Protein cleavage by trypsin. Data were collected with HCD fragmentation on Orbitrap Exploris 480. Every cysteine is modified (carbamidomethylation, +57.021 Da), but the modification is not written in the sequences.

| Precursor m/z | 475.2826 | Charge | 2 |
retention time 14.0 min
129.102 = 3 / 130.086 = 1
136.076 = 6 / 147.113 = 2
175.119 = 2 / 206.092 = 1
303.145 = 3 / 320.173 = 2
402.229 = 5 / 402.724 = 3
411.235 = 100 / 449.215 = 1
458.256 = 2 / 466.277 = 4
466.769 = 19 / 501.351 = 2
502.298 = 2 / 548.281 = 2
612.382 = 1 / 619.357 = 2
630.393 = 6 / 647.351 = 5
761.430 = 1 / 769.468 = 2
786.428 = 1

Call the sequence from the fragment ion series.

With m/z 475.2826 and charge 2+, the precursor has a neutral mass of 948.551 Da.

Take water plus a proton (19.018) as the start and read the y series from the C-terminus:
y1 147.113: +128.095 = K
y(n) 501.351: +354.238 = residues left unassigned
y(n) 630.393: +129.042 = E
Mass difference, last y ion to MH+: 319.16 = a gap consistent with R + Y

b-ion ladder, read starting at the N-terminus, from a single proton (1.007):
b2 320.173: +319.166 = a gap consistent with R + Y
b3 449.215: +129.042 = E
b4 548.281: +99.066 = V
b5 647.351: +99.070 = V
Last b ion to whole peptide (MH+, less water): 284.20 = a gap consistent with K + R

Between the cleavages of b 647.351 and y 147.113, by the precursor mass: 156.10 = R

Result: [319.166]EVVRK, incomplete where a mass is shown.

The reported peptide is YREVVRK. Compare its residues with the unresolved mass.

319.166 Da is YR, whose residues add up to 319.164.
Whole peptide: calculated 948.550 Da, measured 948.551.

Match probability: 99%
Peak annotations: 129.102 y1-H2O, 130.086 y1-NH3, 136.076 immonium Y, 147.113 y1, 303.145 b2-NH3, 320.173 b2, 402.229 b6(2+), 449.215 b3, 466.277 precursor-H2O(2+), 466.769 precursor-NH3(2+), 501.351 y4, 548.281 b4, 612.382 y5-H2O, 619.357 a5, 630.393 y5, 647.351 b5, 769.468 y6-NH3, 786.428 b6-NH3